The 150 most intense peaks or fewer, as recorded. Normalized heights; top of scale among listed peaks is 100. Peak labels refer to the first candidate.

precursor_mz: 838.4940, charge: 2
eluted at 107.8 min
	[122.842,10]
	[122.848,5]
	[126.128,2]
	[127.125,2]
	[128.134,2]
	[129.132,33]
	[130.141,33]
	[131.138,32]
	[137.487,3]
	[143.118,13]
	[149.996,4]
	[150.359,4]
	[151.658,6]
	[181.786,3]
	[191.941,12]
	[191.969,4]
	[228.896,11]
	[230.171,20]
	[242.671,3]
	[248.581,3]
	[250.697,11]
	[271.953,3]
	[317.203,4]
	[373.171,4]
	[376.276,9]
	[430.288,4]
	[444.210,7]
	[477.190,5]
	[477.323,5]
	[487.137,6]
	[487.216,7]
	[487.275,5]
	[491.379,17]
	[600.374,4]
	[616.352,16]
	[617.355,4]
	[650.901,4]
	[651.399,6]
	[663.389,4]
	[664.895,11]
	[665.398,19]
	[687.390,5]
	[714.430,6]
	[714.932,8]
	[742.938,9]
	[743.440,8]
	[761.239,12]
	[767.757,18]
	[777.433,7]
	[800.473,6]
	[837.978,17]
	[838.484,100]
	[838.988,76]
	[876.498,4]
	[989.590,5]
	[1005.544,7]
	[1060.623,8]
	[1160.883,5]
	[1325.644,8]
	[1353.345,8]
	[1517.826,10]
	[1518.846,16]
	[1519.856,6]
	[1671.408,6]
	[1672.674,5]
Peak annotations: 376.276 [y1 +K[TMT6plex]] | 477.323 [y2 +T] | 663.389 [y4 +GE] | 777.433 [y5 +N] | 876.498 [y6 +V] | 989.590 [y7 +L] | 1060.623 [y8 +A] | 317.203 [b1 +[TMT6plex]-S] | 430.288 [b2 +L] | 616.352 [b4 +AD] | 687.390 [b5 +A] | 800.473 [b6 +L] | 838.484 [precursor^2] | 230.171 [whole tag] | 126.128 [reporter] | 127.125 [reporter] | 128.134 [reporter] | 129.132 [reporter] | 130.141 [reporter] | 131.138 [reporter] | 617.355 [b4+i] | 838.988 [precursor^2+i]
Likeliest peptide: [TMT6plex]-SLADALVNGETK[TMT6plex]
ID confidence: highly likely, 90%
Modifications: a TMT 6/10/11-plex tag on the N-terminus and a TMT 6/10/11-plex tag on K12 | Precursor mass error: +10.5 ppm | Bond coverage: 9 of 11 | Measured neutral mass: 1674.973 Da

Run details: Organism(s): Lacticaseibacillus rhamnosus. Vesicles lysed in 8 M urea, reduced with DTT, alkylated with iodoacetamide, trypsin digested, C18 desalted, TMT 6-plex labelled and pooled; nano-LC on PepMap C18 50 cm, 180 min gradient, Orbitrap Exploris 480. Conditions of this sample: strain: BS-Pro-8 (KCTC 15876BP); material: bacterial vesicles (extracellular vesicles and cell-derived vesicles, pooled); method: TMT 6-plex, nano-LC C18, Orbitrap Exploris 480; tmt channels: extracellular vesicles and cell-derived vesicles. Proteolytic enzyme: trypsin. Fragmentation: HCD.